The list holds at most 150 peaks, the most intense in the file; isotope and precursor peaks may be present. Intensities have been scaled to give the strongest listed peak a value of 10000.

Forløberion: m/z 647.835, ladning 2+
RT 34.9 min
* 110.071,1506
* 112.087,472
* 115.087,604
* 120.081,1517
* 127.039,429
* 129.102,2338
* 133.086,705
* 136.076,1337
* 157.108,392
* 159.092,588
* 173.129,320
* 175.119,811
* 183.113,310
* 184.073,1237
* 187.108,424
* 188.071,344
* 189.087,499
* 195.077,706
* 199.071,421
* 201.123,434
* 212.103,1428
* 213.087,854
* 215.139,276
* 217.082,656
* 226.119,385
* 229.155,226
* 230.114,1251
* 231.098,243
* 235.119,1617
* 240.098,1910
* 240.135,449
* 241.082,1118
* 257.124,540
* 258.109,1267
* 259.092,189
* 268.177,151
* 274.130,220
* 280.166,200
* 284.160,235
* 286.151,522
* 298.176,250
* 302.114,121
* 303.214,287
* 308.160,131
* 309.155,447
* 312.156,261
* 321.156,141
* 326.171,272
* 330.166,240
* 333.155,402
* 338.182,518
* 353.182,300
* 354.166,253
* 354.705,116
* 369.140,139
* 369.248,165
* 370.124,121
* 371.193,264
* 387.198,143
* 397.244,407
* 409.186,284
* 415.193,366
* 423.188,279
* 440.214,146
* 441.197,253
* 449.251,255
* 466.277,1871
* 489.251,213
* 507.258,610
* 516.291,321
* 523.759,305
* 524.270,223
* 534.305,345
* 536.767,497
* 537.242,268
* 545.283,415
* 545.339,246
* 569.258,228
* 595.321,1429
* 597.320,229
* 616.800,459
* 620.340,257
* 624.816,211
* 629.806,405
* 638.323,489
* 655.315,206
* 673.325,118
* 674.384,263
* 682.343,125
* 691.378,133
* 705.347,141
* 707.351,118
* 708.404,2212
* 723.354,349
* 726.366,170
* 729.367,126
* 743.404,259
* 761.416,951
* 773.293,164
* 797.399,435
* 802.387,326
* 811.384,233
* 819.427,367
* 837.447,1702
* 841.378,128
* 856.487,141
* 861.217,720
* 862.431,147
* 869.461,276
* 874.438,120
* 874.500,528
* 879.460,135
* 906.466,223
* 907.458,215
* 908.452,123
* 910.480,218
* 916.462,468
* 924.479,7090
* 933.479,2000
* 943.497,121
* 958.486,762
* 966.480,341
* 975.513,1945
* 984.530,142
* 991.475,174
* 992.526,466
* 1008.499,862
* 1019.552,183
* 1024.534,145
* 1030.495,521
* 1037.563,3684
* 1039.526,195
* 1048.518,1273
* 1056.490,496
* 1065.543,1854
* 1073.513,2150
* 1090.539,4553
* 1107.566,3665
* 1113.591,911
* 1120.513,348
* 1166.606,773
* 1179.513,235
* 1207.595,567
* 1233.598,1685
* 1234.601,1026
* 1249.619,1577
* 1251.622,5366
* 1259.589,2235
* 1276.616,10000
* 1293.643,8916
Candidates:
  QEISEIEKRY - 99%
Elemental formula: C56H91N15O20
Theoretical neutral mass: 1293.6565 Da
Share of listed intensity explained: 25%
Cleavages seen: 9 of 9
From protein: E3 ubiquitin-protein ligase DTX3L (DTX3L, Q8TDB6)
Organism: Homo sapiens
Matched peaks: 338.182 [y(2)+ +RY]; 466.277 [y(3)+ +K]; 595.321 [y(4)+ +E]; 708.404 [y(5)+ +I]; 354.705 [y(5)++]; 837.447 [y(6)+ +E]; 924.479 [y(7)+ +S]; 1037.563 [y(8)+ +I]; 1166.606 [y(9)+ +E]; 258.109 [b(2)+ +QE]; 371.193 [b(3)+ +I]; 1113.591 [b(9)+]; 321.156 [y(2)-NH3+]; 449.251 [y(3)-NH3+]; 691.378 [y(5)-NH3+]; 906.466 [y(7)-H2O+]; 907.458 [y(7)-NH3+]; 1019.552 [y(8)-H2O+]; 240.098 [b(2)-H2O+]; 241.082 [b(2)-NH3+]; 353.182 [b(3)-H2O+]; 354.166 [b(3)-NH3+]; 440.214 [b(4)-H2O+]; 441.197 [b(4)-NH3+]; 569.258 [b(5)-H2O+]; 682.343 [b(6)-H2O+]; 811.384 [b(7)-H2O+]; 230.114 [a(2)+]; 312.156 [internal EIS-H2O]; 330.166 [internal EIS]; 112.087 [immonium R-NH3]; 136.076 [immonium Y]
Apparently also in the isolation window: REERTFRNW (2+, m/z 647.33): 286.151 [b(2)+]; 415.193 [b(3)+]; 723.354 [y(5)+]; 879.460 [y(6)+]; 975.513 [b(7)+]; 1008.499 [y(7)+]

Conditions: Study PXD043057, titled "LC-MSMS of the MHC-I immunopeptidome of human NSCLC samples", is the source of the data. The sample was obtained from Homo sapiens. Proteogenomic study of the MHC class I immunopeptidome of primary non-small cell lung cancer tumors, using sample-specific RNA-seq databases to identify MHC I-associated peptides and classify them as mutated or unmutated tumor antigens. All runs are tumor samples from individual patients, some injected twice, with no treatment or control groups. The sample: material: lung tumor tissue; clinical group: non-small cell lung carcinoma; extract: MHC class I immunoprecipitation (W6/32), eluted peptides. Digestion enzyme: none used. Mass spectrometer: orbitrap.